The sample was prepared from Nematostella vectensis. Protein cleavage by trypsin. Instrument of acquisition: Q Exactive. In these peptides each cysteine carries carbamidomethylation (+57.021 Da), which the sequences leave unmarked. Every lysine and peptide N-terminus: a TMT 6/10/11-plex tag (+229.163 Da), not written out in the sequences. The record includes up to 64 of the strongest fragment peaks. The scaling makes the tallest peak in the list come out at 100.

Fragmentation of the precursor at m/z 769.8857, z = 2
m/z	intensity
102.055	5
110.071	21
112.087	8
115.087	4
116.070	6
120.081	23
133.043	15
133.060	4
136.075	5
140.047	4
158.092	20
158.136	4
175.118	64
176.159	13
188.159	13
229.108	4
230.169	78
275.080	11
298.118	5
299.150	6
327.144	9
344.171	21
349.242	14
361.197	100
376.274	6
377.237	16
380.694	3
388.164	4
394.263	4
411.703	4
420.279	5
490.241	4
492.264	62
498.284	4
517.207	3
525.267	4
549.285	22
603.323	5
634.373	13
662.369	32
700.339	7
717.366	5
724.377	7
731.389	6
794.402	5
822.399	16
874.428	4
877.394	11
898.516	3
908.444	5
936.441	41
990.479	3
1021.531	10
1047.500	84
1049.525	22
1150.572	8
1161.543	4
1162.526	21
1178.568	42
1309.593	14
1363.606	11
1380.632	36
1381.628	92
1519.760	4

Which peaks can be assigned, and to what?
175.118 y1, 361.197 y2, 490.241 y3, 603.323 y4, 717.366 y5, 877.394 y6, 990.479 y7, 1047.500 y8, 1162.526 y9, 377.237 b1, 492.264 b2, 549.285 b3, 662.369 b4, 822.399 b5, 936.441 b6, 1049.525 b7, 1178.568 b8, 158.092 y1-NH3, 344.171 y2-NH3, 700.339 y5-NH3, 1161.543 b8-NH3, 349.242 a1, 634.373 a4, 794.402 a5, 908.444 a6, 1021.531 a7, 1150.572 a8, 275.080 int(CN), 388.164 int(ICN), 517.207 int(CNLE), 102.055 immonium E, 112.087 immonium R-NH3, 120.081 immonium F, 133.043 immonium C(cam), 230.169 tag ion

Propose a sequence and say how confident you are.
FDGICNLEWR (confidence 99%)